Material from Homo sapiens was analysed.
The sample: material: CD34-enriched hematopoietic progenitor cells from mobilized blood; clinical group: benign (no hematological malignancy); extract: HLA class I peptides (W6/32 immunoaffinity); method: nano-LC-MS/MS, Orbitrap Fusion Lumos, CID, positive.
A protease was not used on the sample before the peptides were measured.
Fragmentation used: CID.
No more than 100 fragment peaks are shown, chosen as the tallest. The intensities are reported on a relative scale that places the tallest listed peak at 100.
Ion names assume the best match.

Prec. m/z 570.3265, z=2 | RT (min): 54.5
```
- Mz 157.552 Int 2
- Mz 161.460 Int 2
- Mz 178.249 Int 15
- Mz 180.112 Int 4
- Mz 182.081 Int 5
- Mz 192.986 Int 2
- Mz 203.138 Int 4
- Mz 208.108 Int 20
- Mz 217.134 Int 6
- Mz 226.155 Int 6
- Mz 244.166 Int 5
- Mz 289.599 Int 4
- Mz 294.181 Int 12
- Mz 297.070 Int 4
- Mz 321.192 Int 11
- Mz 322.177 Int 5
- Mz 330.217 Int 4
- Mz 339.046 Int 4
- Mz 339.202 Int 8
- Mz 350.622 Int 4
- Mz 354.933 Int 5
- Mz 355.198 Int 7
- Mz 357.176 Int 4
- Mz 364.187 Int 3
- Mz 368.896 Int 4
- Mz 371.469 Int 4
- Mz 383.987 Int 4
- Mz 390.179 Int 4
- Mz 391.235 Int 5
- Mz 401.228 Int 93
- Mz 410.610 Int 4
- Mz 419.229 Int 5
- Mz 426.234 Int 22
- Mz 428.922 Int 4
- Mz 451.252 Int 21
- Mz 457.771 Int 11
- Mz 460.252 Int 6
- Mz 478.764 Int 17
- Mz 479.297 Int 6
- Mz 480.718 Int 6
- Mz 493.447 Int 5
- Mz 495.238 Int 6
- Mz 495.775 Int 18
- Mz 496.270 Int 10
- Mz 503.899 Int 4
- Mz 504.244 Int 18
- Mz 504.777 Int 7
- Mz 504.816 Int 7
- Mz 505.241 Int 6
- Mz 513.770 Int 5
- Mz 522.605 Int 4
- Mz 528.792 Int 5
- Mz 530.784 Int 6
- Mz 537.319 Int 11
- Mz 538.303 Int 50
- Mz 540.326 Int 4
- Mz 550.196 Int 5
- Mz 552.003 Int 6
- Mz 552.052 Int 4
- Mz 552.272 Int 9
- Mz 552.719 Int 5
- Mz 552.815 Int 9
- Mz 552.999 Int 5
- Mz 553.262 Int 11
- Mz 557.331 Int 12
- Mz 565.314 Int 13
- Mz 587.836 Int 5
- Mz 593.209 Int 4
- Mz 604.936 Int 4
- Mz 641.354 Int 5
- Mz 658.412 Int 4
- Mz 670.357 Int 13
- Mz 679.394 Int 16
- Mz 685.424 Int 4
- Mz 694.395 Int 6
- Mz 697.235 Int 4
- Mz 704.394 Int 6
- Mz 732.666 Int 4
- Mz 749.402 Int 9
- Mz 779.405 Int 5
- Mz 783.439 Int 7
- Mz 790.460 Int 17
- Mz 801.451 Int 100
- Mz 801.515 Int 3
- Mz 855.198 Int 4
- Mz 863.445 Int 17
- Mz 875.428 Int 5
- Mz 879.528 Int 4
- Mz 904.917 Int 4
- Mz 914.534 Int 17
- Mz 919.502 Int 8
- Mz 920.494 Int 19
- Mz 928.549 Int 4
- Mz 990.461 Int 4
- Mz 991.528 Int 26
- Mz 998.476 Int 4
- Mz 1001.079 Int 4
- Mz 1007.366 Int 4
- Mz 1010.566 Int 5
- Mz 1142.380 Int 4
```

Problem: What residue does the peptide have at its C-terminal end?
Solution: The residue is leucine or isoleucine (L/I).

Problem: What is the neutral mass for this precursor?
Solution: 1138.638 Da, the result of (m/z minus 1.00728) times 2.

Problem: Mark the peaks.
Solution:
y2 +AL	203.14
y5 +PKE	557.33
y6 +F	704.39
y7 +P	801.45
y7^2	401.23
y8 +I	914.53
y8^2	457.77
b3 +QPI	339.20
b9^2	504.78
y7-H2O	783.44
b2-H2O	208.11
b3-H2O	321.19
b3-NH3	322.18
b4-NH3	419.23
b5-H2O	565.31
b7-H2O	790.46
b8-H2O	919.50
b8-NH3	920.49
b8-H2O^2	460.25
b9-NH3	991.53
b9-H2O^2	495.78
b9-NH3^2	496.27
internal-PK	226.16
internal-PKE	355.20
internal-PKEA	426.23
internal-PFPKEA	670.36

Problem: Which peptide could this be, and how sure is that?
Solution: QPIPFPKEAL
Reliability: 99%

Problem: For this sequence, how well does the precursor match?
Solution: Theoretical m/z 570.3266; mass error -0.2 ppm.